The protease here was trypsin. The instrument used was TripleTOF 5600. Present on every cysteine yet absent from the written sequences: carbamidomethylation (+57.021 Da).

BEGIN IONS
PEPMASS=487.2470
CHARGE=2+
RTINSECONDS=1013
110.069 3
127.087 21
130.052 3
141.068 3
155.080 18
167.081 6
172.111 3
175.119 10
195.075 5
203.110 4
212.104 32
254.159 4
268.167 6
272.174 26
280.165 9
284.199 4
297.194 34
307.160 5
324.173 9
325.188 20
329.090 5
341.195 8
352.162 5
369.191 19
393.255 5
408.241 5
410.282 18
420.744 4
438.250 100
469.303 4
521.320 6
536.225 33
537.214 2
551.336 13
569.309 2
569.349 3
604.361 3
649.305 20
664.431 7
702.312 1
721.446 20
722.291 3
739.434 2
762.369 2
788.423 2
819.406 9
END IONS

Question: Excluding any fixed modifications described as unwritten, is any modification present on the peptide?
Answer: Yes, specifically phosphorylation on S7.

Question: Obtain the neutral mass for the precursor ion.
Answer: 972.479 Da, which is the difference m/z − 1.00728 multiplied by 2.

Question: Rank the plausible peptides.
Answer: GPGLIPS[Phospho]PR, probability 99%

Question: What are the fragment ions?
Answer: 127.087 a2, 155.080 b2, 175.119 y1, 212.104 b3, 254.159 y2-H2O, 268.167 internal PGL, 272.174 y2, 284.199 internal GLI, 297.194 a4, 325.188 b4, 341.195 y3-H3PO4, 438.250 precursor-H3PO4²⁺, 536.225 y4, 551.336 y5-H3PO4, 649.305 y5, 702.312 b7, 721.446 y7-H3PO4, 819.406 y7

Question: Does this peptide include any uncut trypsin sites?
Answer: The peptide contains none.

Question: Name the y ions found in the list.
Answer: y1, y2, y4, y5 and y7.